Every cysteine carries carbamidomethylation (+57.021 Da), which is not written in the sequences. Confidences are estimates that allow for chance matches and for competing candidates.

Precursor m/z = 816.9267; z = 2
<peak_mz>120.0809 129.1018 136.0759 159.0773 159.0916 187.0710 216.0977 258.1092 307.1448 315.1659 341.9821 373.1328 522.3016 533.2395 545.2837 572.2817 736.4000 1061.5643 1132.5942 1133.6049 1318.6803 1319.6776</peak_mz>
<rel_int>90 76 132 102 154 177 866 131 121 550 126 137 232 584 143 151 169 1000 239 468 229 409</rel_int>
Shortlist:
- TNVWAPIDVDAYIR: fairly confident
Chemical formula: C75H113N19O22
Mass error: +5.0 ppm
Intensity explained: 64%
Backbone bonds with an ion: 6 of 13
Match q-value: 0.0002
Protein: CobW C-terminal domain-containing protein (THAPSDRAFT_3054, B8BW41)
Protein positions: 375-388
Precursor neutral mass: 1631.839 Da
Fragment assignments:
1061.5643	y9
216.0977	b2
315.1659	b3
1132.5942	y10
522.3016	y4
1318.6803	y11
187.0710	internal DA
736.4000	y6
159.0916	imm W
572.2817	b5
136.0759	imm Y
159.0773	internal DA-CO

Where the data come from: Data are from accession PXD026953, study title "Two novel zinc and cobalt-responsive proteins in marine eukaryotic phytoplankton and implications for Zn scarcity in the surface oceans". Conditions of this sample: organism: Thalassiosira pseudonana; strain: CCMP1335; material: whole cells; treatment: zinc added (no cobalt); time: log phase; medium: EDTA-buffered trace metal seawater medium. Protease: trypsin. Spectra were acquired on Q Exactive.